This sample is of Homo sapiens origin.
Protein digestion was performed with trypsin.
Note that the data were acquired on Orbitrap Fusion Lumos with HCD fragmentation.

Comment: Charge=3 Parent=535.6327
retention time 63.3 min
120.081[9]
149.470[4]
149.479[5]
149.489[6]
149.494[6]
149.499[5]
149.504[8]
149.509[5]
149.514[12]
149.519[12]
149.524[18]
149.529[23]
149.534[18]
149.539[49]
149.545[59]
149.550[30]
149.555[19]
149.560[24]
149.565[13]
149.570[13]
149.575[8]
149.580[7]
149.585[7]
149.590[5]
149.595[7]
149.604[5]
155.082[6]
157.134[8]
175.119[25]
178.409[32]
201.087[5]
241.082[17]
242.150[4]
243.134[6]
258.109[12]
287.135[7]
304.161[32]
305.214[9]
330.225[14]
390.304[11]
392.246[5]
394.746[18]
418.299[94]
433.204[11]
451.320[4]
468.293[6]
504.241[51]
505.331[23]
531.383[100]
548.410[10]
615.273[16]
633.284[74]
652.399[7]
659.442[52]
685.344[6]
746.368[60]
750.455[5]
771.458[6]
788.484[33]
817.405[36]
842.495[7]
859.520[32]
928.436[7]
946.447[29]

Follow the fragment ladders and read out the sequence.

Precursor at m/z 535.6327 and 3+, hence neutral mass 1603.876 Da.

We read the y series from the C-terminus, starting from water plus a proton (19.018):
y1 175.119: +156.101 = R
y2 304.161: +129.042 = E
y3 433.204: +129.043 = E
y4 504.241: +71.037 = A
y5 633.284: +129.043 = E
y6 746.368: +113.084 = L/I
y7 817.405: +71.037 = A
y8 946.447: +129.042 = E
From the final y ion to the whole peptide (MH+): 658.44 = unidentified residues

b ladder, starting at 1.007 for a proton, read from the N-terminus:
b1 418.299: +417.292 = L/I with the terminal +304.21
b2 531.383: +113.084 = L/I
b3 659.442: +128.059 = Q
b4 788.484: +129.042 = E
b5 859.520: +71.036 = A

The matched peptide reads [TMTpro]-LLQEALEAEER and has a calculated mass of 1603.874 Da. The steps do not tell L from I, so the letters chosen there are not shown by the ladders.

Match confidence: 99%
Fragment annotation: 175.12 y1, 304.16 y2, 433.20 y3, 504.24 y4, 633.28 y5, 746.37 y6, 817.41 y7, 946.45 y8, 418.30 b1, 531.38 b2, 659.44 b3, 788.48 b4, 859.52 b5, 287.14 y2-NH3, 615.27 y5-H2O, 928.44 y8-H2O, 771.46 b4-NH3, 842.50 b5-NH3, 390.30 a1, 201.09 int. EA, 242.15 int. LQ, 243.13 int. LE, 258.11 int. QE, 305.21 tag ion